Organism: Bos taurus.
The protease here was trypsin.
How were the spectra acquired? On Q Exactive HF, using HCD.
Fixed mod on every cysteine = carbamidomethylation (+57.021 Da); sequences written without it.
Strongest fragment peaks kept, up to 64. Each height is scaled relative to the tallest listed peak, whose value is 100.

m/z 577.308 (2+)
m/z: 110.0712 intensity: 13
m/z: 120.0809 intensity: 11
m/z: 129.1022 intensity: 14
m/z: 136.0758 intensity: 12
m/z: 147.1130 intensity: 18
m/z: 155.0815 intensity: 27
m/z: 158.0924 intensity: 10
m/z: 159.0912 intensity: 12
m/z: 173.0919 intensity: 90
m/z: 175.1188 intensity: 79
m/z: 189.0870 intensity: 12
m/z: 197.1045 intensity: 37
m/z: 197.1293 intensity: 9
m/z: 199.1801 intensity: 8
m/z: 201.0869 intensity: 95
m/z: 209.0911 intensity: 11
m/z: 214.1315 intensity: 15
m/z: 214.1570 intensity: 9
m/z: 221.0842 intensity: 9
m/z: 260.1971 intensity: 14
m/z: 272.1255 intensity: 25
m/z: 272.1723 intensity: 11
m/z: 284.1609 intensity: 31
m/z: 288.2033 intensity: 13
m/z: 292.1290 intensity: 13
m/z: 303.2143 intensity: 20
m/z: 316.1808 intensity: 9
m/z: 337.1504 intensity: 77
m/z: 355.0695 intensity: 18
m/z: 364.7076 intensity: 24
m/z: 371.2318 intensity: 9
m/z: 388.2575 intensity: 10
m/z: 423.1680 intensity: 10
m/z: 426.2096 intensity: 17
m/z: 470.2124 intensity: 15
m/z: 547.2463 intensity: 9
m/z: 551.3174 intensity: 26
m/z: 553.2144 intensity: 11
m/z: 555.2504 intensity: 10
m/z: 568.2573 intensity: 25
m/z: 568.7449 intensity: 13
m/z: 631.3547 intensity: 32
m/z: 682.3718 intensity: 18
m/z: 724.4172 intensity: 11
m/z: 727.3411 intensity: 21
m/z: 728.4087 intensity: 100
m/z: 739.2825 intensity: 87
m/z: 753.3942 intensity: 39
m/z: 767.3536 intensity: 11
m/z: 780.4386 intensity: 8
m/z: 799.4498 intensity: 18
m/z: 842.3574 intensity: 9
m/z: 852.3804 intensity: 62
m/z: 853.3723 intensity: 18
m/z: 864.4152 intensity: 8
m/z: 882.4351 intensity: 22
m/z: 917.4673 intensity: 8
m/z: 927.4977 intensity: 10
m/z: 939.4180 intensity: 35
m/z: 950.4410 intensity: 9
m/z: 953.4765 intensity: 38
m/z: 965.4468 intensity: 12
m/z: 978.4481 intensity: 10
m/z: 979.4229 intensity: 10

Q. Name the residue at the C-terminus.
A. Arginine (R)

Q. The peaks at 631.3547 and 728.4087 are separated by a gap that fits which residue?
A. The gap comes to 97.0540. The residue that fits is proline (P), residue mass 97.0528.

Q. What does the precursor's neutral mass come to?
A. 1152.601 Da, the result of (m/z minus 1.00728) times 2.

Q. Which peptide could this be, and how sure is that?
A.
1. EPQAPPYVPR	0.90

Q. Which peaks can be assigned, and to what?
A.
m/z 136.0758: immonium Y
m/z 158.0924: y1-NH3
m/z 175.1188: y1
m/z 209.0911: b2-H2O
m/z 272.1723: y2
m/z 316.1808: y5++
m/z 337.1504: b3-H2O
m/z 364.7076: y6++
m/z 631.3547: y5
m/z 728.4087: y6
m/z 799.4498: y7
m/z 882.4351: b8
m/z 927.4977: y8
Further peaks fit a co-eluting peptide: AEAEAMYQIK/2 at m/z 577.28, with y1 147.1130, b2 201.0869, y2 260.1971, b3 272.1255, y3 388.2575, y4 551.3174, y6 753.3942, y8 953.4765